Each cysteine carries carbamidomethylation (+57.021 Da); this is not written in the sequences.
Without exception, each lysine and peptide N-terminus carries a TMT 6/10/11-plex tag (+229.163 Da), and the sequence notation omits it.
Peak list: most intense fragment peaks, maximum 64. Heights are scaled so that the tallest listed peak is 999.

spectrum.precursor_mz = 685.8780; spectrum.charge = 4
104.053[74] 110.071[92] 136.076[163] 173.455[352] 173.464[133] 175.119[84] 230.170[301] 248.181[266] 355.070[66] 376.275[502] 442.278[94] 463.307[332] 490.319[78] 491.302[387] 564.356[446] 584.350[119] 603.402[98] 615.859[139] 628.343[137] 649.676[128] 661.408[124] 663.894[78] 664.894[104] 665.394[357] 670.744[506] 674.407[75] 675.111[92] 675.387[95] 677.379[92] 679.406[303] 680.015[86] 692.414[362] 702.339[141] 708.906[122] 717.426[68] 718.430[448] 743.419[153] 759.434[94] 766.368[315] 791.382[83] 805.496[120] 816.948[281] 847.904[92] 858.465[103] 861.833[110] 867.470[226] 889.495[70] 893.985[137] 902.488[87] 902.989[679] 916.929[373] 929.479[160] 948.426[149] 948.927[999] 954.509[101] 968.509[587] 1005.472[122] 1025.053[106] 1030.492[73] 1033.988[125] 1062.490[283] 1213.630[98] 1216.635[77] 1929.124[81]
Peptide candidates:
* SAELNKEVSTN[+0.9840]TAMIQTSK (98%)
Bonds covered: 12 of 18; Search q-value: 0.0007; Source protein: Keratin, type I cytoskeletal 13 (KRT13, P13646); Protein positions: 300-318; Observed mass: 2739.483 Da; Order not fixed by the main ion series: S1-E7
Peak labels:
- y(1), 376.275
- y(2), 463.307
- y(3), 564.356
- y(4), 692.414
- y(5), 805.496
- b(7)++, 615.859
- b(8)++, 665.394
- b(9)++, 708.906
- b(10)++, 759.434
- b(11)++, 816.948
- b(12)++, 867.470
- b(13)++, 902.989
- b(14)++, 968.509
- b(15)++, 1025.053
- y(4)-H2O, 674.407
- y(4)-NH3, 675.387
- b(12)-H2O++, 858.465
- b(13)-H2O++, 893.985
- imm. M, 104.053
- whole tag, 230.170

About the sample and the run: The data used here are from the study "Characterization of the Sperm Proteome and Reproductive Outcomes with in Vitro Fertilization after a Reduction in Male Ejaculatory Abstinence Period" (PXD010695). The origin of the sample is Homo sapiens. The sample: material: sperm from semen; clinical group: normal. The protease here was trypsin. Which instrument and fragmentation? Orbitrap Fusion and HCD.